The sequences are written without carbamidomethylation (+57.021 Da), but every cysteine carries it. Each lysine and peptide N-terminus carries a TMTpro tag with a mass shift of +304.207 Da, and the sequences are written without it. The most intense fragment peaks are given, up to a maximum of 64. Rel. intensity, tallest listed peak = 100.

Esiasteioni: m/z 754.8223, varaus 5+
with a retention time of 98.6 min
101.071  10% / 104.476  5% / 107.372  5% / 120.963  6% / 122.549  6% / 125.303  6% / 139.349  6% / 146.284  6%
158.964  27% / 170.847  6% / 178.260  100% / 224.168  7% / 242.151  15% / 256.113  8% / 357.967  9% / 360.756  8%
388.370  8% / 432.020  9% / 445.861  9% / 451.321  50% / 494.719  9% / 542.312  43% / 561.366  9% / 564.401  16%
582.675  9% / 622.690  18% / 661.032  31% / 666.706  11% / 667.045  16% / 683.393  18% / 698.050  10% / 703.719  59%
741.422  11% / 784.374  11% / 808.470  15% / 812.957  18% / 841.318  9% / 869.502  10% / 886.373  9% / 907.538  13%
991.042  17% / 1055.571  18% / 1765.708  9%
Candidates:
1) RKLDGETTDLQDQIAELQAQVDELK with an M+1 precursor - 50%
2) RKLDGETTDLQDQ[Deamidated]IAELQAQVDELK - 30%
Source protein: Myosin-10 (Myh10, Q61879)
Taxon: Mus musculus
Measured neutral mass: 3769.075 Da (M+1 peak)
Fragment matches (top candidate): 703.719: b13^3+ | 451.321: y1 | 542.312: b9^3+ | 661.032: b12^3+ | 622.690: b11^3+ | 812.957: b9^2+ | 991.042: b12^2+ | 564.401: y2 | 242.151: internal-LQ | 808.470: y4 | 907.538: y5 | 741.422: b14^3+ | 869.502: b10^2+ | 101.071: immonium Q | 561.366: b4^2+

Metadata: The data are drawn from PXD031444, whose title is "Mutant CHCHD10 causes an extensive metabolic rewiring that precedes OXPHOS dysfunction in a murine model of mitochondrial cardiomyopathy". Taxonomy: Mus musculus. Sample details: material: heart. The digest was prepared with trypsin. Fragmentation was carried out by HCD, with Orbitrap Fusion Lumos as the instrument.